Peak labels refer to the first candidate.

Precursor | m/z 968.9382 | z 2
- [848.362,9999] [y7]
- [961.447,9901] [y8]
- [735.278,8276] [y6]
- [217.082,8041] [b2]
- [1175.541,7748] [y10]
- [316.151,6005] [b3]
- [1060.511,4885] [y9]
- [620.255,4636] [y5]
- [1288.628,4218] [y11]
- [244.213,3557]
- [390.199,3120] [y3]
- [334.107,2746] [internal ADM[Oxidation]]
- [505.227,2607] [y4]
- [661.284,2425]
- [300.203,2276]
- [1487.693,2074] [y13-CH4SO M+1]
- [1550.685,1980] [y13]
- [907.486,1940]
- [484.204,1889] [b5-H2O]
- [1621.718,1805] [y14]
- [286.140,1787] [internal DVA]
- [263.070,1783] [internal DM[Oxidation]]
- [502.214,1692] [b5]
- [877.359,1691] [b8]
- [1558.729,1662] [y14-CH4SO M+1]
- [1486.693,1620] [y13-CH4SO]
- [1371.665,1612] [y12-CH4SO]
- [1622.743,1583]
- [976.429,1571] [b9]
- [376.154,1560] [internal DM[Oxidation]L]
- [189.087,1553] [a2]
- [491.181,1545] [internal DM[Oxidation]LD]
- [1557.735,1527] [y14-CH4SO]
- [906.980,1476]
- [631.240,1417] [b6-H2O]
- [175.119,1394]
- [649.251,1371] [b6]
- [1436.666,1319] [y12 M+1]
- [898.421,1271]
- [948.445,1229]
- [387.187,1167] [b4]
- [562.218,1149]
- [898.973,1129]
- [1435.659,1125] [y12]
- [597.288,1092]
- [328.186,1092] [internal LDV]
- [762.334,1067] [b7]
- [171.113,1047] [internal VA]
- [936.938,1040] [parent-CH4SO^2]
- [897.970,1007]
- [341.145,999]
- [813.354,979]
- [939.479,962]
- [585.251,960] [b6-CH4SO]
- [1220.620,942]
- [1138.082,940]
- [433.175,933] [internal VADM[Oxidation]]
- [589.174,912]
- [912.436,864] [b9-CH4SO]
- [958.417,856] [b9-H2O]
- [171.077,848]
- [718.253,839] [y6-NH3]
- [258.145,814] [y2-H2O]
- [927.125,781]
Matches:
1. TDVADM[Oxidation]LDVIIDDDNEK (confidence 99%)
Matched intensity: 80%
From protein: Uncharacterized protein (EHI_068500, C4LU41)
Position in protein: 68-84
Order not fixed by the main ion series: T1-D2, N15-K17

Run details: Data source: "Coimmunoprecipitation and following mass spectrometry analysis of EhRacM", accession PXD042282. The sample derives from Entamoeba histolytica HM-1:IMSS. The sample: strain: HM-1:IMSS; material: trophozoites; genotype: HA-EhRacM overexpression; treatment: DSP crosslinking; medium: BIS medium; extract: anti-HA co-immunoprecipitation eluate. Cleaved with trypsin. Instrument: Orbitrap Fusion Lumos.